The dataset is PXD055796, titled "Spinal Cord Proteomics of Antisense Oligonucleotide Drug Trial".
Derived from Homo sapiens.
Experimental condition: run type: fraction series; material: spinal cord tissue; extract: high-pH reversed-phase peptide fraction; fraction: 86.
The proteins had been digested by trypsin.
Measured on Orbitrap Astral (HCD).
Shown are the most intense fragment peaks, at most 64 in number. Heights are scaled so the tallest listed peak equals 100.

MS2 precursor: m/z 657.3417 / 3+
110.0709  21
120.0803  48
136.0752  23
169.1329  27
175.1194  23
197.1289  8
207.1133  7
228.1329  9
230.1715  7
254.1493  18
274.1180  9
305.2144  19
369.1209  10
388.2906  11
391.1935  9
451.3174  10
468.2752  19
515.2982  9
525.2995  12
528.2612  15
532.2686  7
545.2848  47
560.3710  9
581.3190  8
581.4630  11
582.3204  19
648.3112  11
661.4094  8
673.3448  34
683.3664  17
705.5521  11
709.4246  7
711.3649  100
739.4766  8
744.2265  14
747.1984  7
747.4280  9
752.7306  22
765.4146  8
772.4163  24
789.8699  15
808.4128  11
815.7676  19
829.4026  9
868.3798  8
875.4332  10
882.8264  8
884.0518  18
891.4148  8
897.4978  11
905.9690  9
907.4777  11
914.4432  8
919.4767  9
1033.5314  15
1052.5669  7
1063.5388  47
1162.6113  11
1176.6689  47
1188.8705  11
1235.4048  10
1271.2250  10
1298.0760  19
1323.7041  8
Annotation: {"711.36": "b4", "120.08": "imm F", "1063.54": "y9", "545.28": "y4", "673.34": "y5", "169.13": "int. PV-CO", "772.42": "y6", "175.12": "y1", "136.08": "imm Y", "582.32": "b3", "468.28": "b1", "305.21": "whole tag", "254.15": "int. PVG", "683.37": "a4", "528.26": "y4-NH3", "1033.53": "b8-H2O", "525.30": "b2", "1162.61": "y10", "907.48": "b6", "808.41": "b5", "228.13": "int. VQ", "919.48": "y7", "197.13": "int. PV", "532.27": "y9²⁺"}
Best match: (tmtpro)-YGGEPVGSFVQPC(cam)LR (prob. 0.99)
Mods: a TMTpro tag on the N-terminus and carbamidomethylation on C13; Molecular formula: C82[13C]7H137N21[15N]2O25S; Theoretical neutral mass: 1969.0052 Da; Mass error: -1.0 ppm; Explained intensity: 56%; Protein match: Glycogen debranching enzyme (AGL, P35573); Location: 596-610; Organism: Homo sapiens; Order not shown by the fragments: G7-S8, P12-L14